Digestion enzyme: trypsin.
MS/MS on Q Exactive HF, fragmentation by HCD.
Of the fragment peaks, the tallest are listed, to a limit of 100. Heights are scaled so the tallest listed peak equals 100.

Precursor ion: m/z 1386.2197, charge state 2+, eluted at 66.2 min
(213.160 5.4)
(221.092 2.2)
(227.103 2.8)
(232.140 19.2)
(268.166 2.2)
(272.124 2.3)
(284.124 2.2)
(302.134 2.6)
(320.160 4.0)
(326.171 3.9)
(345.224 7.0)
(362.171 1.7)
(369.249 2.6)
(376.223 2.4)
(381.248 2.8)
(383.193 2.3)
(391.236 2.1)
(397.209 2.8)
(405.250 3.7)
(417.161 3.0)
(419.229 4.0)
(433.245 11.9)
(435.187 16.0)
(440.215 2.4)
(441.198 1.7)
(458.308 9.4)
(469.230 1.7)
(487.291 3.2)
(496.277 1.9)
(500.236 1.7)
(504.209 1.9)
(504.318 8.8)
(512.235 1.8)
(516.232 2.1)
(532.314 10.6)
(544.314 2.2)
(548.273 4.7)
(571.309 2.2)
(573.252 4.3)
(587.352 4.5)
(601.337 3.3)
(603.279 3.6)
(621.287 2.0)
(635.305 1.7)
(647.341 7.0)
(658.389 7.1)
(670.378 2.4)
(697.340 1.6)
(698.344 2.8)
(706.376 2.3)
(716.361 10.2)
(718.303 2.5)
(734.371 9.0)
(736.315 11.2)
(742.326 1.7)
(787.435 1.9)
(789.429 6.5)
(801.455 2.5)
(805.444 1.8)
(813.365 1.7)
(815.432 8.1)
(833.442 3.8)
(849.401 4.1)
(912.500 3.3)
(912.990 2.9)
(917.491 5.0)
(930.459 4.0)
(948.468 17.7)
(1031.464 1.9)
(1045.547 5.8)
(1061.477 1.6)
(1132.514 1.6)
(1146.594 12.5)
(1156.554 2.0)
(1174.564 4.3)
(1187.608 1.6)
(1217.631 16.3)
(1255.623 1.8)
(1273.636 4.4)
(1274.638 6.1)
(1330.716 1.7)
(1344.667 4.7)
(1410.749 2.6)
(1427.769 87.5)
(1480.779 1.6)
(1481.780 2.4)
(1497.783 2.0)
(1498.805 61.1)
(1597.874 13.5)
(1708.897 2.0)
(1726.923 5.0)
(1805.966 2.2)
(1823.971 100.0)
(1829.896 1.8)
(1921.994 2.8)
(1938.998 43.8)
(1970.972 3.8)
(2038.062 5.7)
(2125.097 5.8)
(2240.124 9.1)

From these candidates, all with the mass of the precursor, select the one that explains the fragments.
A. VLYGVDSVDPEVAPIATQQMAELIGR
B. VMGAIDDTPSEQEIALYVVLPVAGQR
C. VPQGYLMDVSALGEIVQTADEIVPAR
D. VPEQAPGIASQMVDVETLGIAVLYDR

Best fit: A
Matches (b and y ions) = 30 for A, 0 for B, 2 for C and 1 for D.

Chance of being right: 99%
Annotation: 1823.971: y17; 1427.769: y13; 1498.805: y14; 1938.998: y18; 232.140: y2; 948.468: b9; 1217.631: y11; 435.187: int. YGVD; 1597.874: y15; 1146.594: y10; 433.245: b4; 532.314: b5; 716.361: b7-18; 458.308: y4; 2240.124: y21; 734.371: b7; 504.318: a5; 815.432: b8-18; 658.389: y6; 345.224: y3; 647.341: b6; 789.429: y7; 1274.638: b12 M+1; 1045.547: y9; 2125.097: y20; 2038.062: y19; 213.160: b2; 917.491: y8; 1344.667: b13; 587.352: y5; 1273.636: b12; 1174.564: b11; 320.160: int. YGV; 930.459: b9-18; 326.171: int. PEV; 833.442: b8; 405.250: a4; 417.161: int. DSVD; 381.248: int. VAPI; 397.209: int. PEVA; 227.103: int. PE; 302.134: int. VDS; 1410.749: y13-17; 1481.780: y14-17; 376.223: b3; 272.124: int. GVD; 706.376: a7; 1805.966: y17-18; 221.092: int. YG; 268.166: int. VAP; 284.124: int. VDS-18; 1156.554: b11-18; 1255.623: b12-18; 805.444: a8; 441.198: int. VDPE; 1330.716: y12